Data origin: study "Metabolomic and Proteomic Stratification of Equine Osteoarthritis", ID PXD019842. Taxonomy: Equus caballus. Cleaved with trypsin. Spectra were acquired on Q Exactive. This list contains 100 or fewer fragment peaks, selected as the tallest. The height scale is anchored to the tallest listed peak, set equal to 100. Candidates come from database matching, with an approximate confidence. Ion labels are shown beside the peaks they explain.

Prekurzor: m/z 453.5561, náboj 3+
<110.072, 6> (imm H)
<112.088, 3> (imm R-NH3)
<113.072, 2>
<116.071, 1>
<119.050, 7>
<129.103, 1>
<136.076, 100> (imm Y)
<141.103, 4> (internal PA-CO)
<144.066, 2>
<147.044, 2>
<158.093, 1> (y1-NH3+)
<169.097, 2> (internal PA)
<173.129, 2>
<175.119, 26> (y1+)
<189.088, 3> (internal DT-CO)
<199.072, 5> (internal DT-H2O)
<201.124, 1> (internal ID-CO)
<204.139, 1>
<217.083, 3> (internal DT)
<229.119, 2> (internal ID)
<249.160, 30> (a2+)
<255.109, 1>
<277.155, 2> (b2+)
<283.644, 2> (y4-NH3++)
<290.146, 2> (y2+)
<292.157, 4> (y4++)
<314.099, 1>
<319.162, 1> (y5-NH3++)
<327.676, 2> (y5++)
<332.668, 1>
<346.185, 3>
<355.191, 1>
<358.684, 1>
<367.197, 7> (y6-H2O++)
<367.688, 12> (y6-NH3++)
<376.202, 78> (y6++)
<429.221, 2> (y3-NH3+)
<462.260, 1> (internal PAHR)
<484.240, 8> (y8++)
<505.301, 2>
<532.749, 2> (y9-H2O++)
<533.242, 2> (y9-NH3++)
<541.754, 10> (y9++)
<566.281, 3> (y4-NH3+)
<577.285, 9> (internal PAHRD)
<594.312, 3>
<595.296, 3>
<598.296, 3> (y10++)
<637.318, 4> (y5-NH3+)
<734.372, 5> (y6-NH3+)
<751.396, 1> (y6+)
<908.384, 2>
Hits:
  YIDTDPAHRDR | secure
Modifications: none | Elemental formula: C57H87N19O20 | Monoisotopic mass: 1357.6375 Da | Precursor mass error: +6.6 ppm | Bonds covered: 8 of 10 | Measured neutral mass: 1357.646 Da